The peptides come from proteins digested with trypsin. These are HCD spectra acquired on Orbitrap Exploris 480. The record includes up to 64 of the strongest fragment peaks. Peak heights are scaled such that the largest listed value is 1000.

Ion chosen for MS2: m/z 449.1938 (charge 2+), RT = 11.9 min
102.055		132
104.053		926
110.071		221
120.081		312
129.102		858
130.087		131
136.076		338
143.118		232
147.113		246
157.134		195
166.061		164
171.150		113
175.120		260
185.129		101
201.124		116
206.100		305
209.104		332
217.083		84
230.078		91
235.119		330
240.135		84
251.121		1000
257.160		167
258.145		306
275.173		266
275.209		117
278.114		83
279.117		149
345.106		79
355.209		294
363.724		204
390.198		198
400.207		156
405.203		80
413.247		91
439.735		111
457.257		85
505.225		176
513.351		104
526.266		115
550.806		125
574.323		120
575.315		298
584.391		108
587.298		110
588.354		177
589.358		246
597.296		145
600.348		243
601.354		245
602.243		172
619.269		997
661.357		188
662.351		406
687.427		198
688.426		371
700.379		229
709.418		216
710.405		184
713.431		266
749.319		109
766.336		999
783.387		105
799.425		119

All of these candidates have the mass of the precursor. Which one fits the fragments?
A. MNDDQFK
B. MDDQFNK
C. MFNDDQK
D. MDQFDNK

C (MFNDDQK).

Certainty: 99%
Assignments: 104.053 (M immonium) | 120.081 (F immonium) | 129.102 (y1-H2O) | 130.087 (y1-NH3) | 147.113 (y1) | 251.121 (a2) | 257.160 (y2-H2O) | 258.145 (y2-NH3) | 275.173 (y2) | 279.117 (b2) | 345.106 (int NDD) | 390.198 (y3) | 505.225 (y4) | 602.243 (y5-NH3) | 619.269 (y5) | 766.336 (y6)